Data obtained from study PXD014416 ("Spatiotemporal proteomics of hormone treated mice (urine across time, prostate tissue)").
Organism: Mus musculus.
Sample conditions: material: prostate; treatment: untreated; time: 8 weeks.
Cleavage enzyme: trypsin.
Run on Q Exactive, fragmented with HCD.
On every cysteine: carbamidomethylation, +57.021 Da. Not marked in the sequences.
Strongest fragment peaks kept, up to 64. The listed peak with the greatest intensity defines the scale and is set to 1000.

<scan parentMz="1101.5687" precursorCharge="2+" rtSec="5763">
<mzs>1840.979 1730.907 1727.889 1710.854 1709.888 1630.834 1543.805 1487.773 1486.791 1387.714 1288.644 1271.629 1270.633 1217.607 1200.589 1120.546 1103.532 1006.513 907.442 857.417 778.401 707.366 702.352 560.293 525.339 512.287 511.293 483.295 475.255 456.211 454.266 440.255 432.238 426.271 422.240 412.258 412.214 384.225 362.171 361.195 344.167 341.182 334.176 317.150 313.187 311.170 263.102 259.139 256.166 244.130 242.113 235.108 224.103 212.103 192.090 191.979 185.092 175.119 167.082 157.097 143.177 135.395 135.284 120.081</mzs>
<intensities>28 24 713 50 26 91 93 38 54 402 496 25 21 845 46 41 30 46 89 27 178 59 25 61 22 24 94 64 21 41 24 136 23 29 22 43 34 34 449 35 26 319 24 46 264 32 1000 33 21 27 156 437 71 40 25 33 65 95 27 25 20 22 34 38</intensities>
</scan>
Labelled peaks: imm F at 120.081; GV internal at 157.097; PS-H2O internal at 167.082; y1 at 175.119; PS internal at 185.092; PN internal at 212.103; PSG-H2O internal at 224.103; a2 at 235.108; PSG internal at 242.113; SGV internal at 244.130; GVV internal at 256.166; b2 at 263.102; PNV internal at 311.170; a3 at 334.176; PSGV internal at 341.182; y2 at 361.195; b3 at 362.171; y3 at 432.238; b4 at 475.255; y5 at 560.293; y6 at 707.366; y7 at 778.401; y8 at 907.442; y9 at 1006.513; y10-NH3 at 1103.532; y10 at 1120.546; y11-NH3 at 1200.589; y11 at 1217.607; y12-H2O at 1270.633; y12-NH3 at 1271.629; y12 at 1288.644; y13 at 1387.714; y14 at 1486.791; y15 at 1543.805; y16 at 1630.834; y17-H2O at 1709.888; y17-NH3 at 1710.854; y17 at 1727.889; y18 at 1840.979
ID: DFVLPSGVVAPNVEAFGAAWR
Estimated confidence: near certain
Share of listed intensity explained: 84%; Bond coverage: 18 of 20; Protein match: Mucin-2 (Fcgbpl1, E9PVG8); Protein's organism: Mus musculus; Measured neutral mass: 2201.123 Da; Peptide ends: one end was not made by the enzyme; Residues whose order the peaks leave open: D1-F2, G17-A18